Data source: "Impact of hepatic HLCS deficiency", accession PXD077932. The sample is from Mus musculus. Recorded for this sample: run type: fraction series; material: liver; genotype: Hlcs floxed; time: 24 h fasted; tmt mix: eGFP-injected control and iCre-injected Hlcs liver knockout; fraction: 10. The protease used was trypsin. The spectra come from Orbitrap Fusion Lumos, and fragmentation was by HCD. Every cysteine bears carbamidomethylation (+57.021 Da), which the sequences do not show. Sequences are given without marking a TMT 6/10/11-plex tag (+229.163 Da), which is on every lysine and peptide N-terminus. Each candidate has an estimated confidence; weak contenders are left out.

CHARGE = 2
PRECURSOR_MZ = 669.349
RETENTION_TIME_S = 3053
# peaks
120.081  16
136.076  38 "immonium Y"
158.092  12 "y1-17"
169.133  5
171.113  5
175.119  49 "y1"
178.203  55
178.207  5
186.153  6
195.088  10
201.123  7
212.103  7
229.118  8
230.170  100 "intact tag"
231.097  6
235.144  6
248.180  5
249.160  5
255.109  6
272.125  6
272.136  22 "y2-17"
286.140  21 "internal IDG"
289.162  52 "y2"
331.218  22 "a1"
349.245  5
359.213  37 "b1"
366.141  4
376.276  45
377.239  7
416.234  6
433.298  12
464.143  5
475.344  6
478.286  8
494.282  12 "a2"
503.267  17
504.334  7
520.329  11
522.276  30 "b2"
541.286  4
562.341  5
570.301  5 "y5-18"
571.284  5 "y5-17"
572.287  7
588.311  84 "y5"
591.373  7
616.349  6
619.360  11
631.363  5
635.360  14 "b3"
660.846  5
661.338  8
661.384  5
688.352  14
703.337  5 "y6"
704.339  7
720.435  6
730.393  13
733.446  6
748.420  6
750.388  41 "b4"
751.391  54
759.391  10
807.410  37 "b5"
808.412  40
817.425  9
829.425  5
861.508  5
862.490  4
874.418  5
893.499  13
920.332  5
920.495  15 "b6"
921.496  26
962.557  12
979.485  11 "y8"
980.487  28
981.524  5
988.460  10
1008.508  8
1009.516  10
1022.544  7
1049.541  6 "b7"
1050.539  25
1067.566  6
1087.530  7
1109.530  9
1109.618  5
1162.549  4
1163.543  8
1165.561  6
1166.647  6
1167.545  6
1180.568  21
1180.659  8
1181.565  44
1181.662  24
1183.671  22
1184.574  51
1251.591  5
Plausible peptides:
1. EYIDGLENR (0.99)
Modifications: only the fixed ones; Elemental formula: C55[13C]4H93N14[15N]O20; Bonds covered: 8 of 8; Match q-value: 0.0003; Protein match: Cyclic AMP-responsive element-binding protein 3-like protein 3 (Creb3l3, Q91XE9); Position in protein: 262-270; Organism: Mus musculus